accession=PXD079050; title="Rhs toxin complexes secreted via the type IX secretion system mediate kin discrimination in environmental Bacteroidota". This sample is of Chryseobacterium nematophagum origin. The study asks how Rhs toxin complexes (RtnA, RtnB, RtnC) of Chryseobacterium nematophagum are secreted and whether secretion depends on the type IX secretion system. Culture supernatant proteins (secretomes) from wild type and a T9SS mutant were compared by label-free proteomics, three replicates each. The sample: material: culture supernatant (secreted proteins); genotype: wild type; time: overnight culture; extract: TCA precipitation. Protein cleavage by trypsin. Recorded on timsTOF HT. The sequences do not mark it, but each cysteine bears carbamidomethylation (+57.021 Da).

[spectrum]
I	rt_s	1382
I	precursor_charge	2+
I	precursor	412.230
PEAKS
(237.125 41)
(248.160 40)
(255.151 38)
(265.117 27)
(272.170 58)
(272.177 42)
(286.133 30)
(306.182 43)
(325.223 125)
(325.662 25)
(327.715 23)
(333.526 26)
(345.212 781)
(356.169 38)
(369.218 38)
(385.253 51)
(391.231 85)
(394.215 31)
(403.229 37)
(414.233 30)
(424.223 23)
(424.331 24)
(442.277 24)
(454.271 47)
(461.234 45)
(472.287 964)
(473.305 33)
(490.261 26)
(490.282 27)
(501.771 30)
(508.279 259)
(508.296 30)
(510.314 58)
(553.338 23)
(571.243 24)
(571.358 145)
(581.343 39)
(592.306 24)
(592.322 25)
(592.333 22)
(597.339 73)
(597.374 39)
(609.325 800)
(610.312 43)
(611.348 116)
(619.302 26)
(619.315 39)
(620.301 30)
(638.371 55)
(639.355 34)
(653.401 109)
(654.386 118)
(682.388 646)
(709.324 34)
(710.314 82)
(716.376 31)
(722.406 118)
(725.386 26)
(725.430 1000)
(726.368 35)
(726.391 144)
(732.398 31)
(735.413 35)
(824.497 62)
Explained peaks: 248.16 y2, 345.21 y3, 508.28 y4, 609.33 y5, 722.41 y6, 490.26 y4-H2O, 461.23 b4-H2O, 403.23 precursor-H2O 2+
ID: TITYPTK 0.99
Modified residues: none
Elemental formula: C38H62N8O12
Calculated monoisotopic mass: 822.4487 Da
Share of listed intensity explained: 29%
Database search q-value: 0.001
Measured neutral mass: 822.445 Da